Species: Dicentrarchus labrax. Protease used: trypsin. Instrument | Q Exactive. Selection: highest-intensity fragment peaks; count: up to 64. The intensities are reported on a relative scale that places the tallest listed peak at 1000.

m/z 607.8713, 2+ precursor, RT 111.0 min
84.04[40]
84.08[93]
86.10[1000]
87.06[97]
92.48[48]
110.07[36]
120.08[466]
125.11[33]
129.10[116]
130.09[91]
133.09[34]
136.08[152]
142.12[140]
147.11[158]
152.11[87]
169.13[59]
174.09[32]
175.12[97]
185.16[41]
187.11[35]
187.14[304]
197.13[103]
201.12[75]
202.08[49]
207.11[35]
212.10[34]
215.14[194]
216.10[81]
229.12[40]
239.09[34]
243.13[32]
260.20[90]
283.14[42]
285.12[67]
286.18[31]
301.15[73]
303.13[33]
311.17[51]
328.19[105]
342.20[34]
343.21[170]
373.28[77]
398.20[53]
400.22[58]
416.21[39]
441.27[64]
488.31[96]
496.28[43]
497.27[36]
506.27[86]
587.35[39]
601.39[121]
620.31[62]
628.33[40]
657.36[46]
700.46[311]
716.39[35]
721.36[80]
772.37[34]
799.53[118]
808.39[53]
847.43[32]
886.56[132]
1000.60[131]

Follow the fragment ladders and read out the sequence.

The 2+ precursor ion, m/z 607.8713, has neutral mass 1213.728 Da.

From a start of water plus a proton (19.018), the y ions read from the C-terminal end:
y1 147.11: +128.09 = K
y2 260.20: +113.09 = L/I
y3 373.28: +113.08 = L/I
y4 488.31: +115.03 = D
y5 601.39: +113.08 = L/I
y6 700.46: +99.07 = V
y7 799.53: +99.07 = V
y8 886.56: +87.03 = S
y9 1000.60: +114.04 = N
Delta (MH+ - last y): 214.14 = tentatively L/I + T, order unknown

The b series is read from the N-terminus and starts from a proton (1.007):
b2 215.14: +214.13 = tentatively L/I + T, order unknown
b4 416.21: +201.07 = tentatively N + S, order unknown

Together the steps give <gap 214.13>NSVVLDLLK, with each open stretch written as its mass. Any L could be I.

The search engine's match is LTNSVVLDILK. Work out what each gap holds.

214.13 Da is LT, whose residues add up to 214.132.
Calculated mass 1213.728 Da; observed 1213.728 Da.

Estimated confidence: 99%
Annotated peaks:
mz,ion
84.08,K-NH3 immonium
86.10,L/I immonium
87.06,N immonium
129.10,y1-H2O+
130.09,y1-NH3+
147.11,y1+
174.09,internal NS-CO
187.11,internal SV
187.14,a2+
197.13,b2-H2O+
201.12,internal LD-CO
202.08,internal NS
215.14,b2+
216.10,internal TN
229.12,internal LD
260.20,y2+
283.14,internal NSV-H2O
285.12,internal TNS-H2O
286.18,internal SVV
301.15,internal NSV
303.13,internal TNS
311.17,b3-H2O+
328.19,internal VLD
342.20,internal LDI
373.28,y3+
398.20,b4-H2O+
400.22,internal NSVV
416.21,b4+
441.27,internal VLDI
488.31,y4+
497.27,b5-H2O+
601.39,y5+
700.46,y6+
799.53,y7+
886.56,y8+
1000.60,y9+